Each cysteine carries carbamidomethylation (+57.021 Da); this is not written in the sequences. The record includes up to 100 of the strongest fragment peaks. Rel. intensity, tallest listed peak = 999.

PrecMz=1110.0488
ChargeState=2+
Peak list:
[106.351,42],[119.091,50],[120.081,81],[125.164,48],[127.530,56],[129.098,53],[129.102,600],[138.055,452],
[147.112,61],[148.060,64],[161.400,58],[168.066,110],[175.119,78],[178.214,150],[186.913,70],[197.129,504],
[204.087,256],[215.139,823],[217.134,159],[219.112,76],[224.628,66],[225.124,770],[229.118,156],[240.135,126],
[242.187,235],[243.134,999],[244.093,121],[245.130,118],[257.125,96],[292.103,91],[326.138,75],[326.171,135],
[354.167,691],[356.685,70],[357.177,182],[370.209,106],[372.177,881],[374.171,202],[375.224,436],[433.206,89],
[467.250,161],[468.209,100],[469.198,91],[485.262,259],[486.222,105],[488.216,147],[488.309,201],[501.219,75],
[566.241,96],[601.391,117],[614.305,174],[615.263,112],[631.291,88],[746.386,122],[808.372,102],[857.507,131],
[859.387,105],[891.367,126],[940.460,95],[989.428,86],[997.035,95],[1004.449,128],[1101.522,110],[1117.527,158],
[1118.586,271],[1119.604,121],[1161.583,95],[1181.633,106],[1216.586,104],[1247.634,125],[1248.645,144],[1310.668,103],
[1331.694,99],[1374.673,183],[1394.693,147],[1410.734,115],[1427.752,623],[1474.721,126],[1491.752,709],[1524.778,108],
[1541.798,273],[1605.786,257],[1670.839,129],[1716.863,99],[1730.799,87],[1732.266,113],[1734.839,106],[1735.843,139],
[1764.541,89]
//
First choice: EIELENPFENM(ox)GAQLLKEV, almost certain
PTMs: oxidation on M11; Chemical formula: C97H155N23O34S; Theoretical neutral mass: 2218.0828 Da; Precursor mass error: +0.1 ppm; Intensity explained: 64%; Measured neutral mass: 2218.083 Da
Fragment annotation:
- imm F, 120.081
- a2, 215.139
- internal-PF-28, 217.134
- b2-18, 225.124
- y2-18, 229.118
- internal-LK, 242.187
- b2, 243.134
- internal-EN, 244.093
- internal-PF, 245.130
- internal-GAQ, 257.125
- b3-18, 354.167
- internal-LEN, 357.177
- internal-GAQL, 370.209
- b3, 372.177
- internal-PFE, 374.171
- y3, 375.224
- b4-18, 467.250
- b4, 485.262
- internal-ELEN, 486.222
- internal-ENPF, 488.216
- y4, 488.309
- y5, 601.391
- b5, 614.305
- y13(2+), 746.386
- b7-17, 808.372
- y8, 857.507
- b9, 1101.522
- y10, 1118.586
- y10 iso1, 1119.604
- y11, 1247.634
- y11 iso1, 1248.645
- y12, 1394.693
- y13-64, 1427.752
- y13-17, 1474.721
- y13, 1491.752
- y14-64, 1541.798
- y14, 1605.786
- y15-64, 1670.839
- y15, 1734.839
- y15 iso1, 1735.843

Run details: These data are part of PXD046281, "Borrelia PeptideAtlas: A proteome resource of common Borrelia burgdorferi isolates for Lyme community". The sample under study is from Borreliella burgdorferi. Sample conditions: run type: fraction series; strain: B31-5A4; extract: total proteome, high pH reversed-phase fractionation; fraction: fraction 2.